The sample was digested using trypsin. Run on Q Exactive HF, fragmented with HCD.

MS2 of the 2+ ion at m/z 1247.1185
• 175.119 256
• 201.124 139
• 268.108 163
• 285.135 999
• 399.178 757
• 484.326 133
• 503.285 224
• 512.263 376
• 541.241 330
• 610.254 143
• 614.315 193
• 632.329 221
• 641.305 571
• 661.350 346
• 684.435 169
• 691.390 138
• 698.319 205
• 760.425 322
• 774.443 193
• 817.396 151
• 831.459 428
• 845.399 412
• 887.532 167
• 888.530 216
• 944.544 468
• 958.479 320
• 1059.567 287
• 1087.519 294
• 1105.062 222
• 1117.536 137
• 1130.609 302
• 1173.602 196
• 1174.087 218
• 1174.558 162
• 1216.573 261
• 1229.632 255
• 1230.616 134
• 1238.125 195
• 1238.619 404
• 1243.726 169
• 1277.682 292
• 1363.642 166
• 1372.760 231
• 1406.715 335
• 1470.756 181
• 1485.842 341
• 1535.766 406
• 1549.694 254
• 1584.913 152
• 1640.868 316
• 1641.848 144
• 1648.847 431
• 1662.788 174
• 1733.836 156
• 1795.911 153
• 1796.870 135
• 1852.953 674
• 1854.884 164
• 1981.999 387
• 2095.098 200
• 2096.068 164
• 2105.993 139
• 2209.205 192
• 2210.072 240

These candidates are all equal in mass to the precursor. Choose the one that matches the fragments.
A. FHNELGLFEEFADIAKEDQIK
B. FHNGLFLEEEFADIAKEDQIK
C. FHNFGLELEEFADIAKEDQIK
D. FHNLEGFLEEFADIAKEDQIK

D

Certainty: confident, 99%
Matched peaks:
285.135: b2
399.178: b3
503.285: y4
512.263: b4
614.315: y5-H2O
632.329: y5
641.305: b5
698.319: b6
760.425: y6
831.459: y7
845.399: b7
944.544: y8
958.479: b8
1059.567: y9
1087.519: b9
1105.062: y19++
1117.536: b19++
1130.609: y10
1173.602: y20++
1174.087: b20++
1216.573: b10
1238.125: precursor-H2O++
1238.619: precursor-NH3++
1277.682: y11
1363.642: b11
1406.715: y12
1535.766: y13
1549.694: b13
1648.847: y14
1662.788: b14
1733.836: b15
1795.911: y15
1852.953: y16
1981.999: y17
2095.098: y18
2105.993: b18